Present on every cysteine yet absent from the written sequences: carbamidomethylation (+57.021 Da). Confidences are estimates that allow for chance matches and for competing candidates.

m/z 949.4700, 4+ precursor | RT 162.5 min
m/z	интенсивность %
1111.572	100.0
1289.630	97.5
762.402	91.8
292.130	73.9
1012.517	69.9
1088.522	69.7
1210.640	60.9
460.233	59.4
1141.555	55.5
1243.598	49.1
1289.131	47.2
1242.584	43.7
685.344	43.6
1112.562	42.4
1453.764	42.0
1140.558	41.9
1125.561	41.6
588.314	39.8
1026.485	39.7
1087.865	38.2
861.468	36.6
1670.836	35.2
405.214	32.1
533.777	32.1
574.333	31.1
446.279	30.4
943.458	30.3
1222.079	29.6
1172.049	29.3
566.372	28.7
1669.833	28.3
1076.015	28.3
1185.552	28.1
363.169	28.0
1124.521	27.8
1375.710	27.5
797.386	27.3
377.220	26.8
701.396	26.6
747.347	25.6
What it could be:
* AAVYQPQPHPQPPPYGHCVTDSGVVYSVGMQWLK at M+1 | 90%
Modified residues: only the fixed ones
Calculated mass: 3792.8181 Da
Intensity explained: 46%
Bonds covered: 11 of 33
Source protein: Fibronectin (FN1, P02751)
Protein positions: 291-324
Organism: Homo sapiens
Observed mass: 3793.851 Da (M+1 peak)
Order taken from the database: A1-Y4, P6-Q11, P12-V19, T20-D21, S22-V24, Y26-S27, G29-M30, W32-K34
Interpreted peaks: {"y9+": 1111.572, "y23++ isotope": 1289.630, "y6+": 762.402, "y10+": 1210.640, "PQPH internal": 460.233, "y23++": 1289.131, "PQPHPQ internal": 685.344, "y13+": 1453.764, "y29+++": 1087.865, "y7+": 861.468, "y15+ isotope": 1670.836, "b4+": 405.214, "y4+": 574.333, "y3+": 446.279, "y15+": 1669.833, "a4+": 377.220}

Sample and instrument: Source organism: Homo sapiens. Recorded for this sample: material: colon mucosa biopsy (sigmoid); clinical group: healthy control; method: nanoLC C18, Q Exactive Plus, positive DDA, label-free. The digesting enzyme was trypsin. Spectra were acquired by HCD fragmentation.